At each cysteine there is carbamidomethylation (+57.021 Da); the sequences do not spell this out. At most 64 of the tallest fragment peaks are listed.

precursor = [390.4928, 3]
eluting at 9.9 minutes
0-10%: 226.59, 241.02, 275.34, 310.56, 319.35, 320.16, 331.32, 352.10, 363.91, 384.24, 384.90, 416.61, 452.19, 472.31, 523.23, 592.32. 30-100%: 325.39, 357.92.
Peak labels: 592.32 is y5-H3PO4; 275.34 is b4-H3PO4++; 357.92 is precursor-H3PO4+++
Candidates, best first:
1) RRS[Phospho]S[Phospho]ANYR (98%)
Mods: phosphorylation on S3 and phosphorylation on S4
Formula: C40H70N18O19P2
Calculated monoisotopic mass: 1168.4540 Da
Precursor error: +2.2 ppm
Bonds covered: 0 of 7
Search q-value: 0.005
From protein: Troponin I, cardiac muscle (Tnni3, P48787)
Residues: 21-28
Species: Mus musculus
Observed mass: 1168.457 Da
Stretches of unproven order: R1-R8

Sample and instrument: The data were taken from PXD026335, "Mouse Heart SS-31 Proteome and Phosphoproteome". The sample analysed here came from Mus musculus. Conditions of this sample: material: heart; extract: phosphopeptide enrichment (Fe-IMAC); method: LTQ Orbitrap Velos, CID ion trap MS/MS. Digestion enzyme: trypsin. Method used for fragmentation: CID. MS2 resolution: low (0.5 m/z tolerance).